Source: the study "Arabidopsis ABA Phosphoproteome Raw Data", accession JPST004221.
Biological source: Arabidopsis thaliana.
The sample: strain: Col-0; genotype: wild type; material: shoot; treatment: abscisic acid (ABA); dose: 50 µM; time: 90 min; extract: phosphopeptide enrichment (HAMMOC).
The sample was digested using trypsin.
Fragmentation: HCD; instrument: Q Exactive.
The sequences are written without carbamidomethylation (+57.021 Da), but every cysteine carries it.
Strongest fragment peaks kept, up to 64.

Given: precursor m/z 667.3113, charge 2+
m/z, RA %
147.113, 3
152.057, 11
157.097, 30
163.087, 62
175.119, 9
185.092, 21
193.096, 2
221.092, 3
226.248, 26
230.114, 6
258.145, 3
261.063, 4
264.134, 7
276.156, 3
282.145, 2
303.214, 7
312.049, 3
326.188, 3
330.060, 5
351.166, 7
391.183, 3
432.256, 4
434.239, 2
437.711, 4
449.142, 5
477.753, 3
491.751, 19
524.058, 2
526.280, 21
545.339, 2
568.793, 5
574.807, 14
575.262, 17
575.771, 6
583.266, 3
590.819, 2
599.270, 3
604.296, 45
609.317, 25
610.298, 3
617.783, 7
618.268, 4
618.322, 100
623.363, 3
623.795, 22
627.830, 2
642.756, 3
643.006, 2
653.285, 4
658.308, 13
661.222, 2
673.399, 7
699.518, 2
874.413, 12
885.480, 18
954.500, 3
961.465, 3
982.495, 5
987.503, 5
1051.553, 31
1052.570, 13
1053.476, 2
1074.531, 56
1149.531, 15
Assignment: SPPS[Phospho]PDQIEKR, almost certain
Modifications: phosphorylation on S4
Monoisotopic mass: 1332.6075 Da
Mass error: +0.4 ppm
Bond coverage: 9 of 10
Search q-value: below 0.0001
Neutral mass: 1332.608 Da
Fragment matches:
- y(1), 175.119
- y(2), 303.214
- y(3), 432.256
- y(4), 545.339
- y(5), 673.399
- y(7), 885.480
- y(9), 1149.531
- y(10)(2+), 623.795
- b(2), 185.092
- b(3), 282.145
- b(4), 449.142
- b(6), 661.222
- y(7)-H2O(2+), 434.239
- y(8)-H3PO4, 954.500
- y(8)-H3PO4(2+), 477.753
- y(9)-H3PO4, 1051.553
- y(9)-H3PO4(2+), 526.280
- y(10)-H3PO4(2+), 574.807
- b(3)-H2O, 264.134
- b(4)-H3PO4, 351.166
- a(2), 157.097
- precursor-H3PO4(2+), 618.322
- precursor-H2O(2+), 658.308
- internal EK, 258.145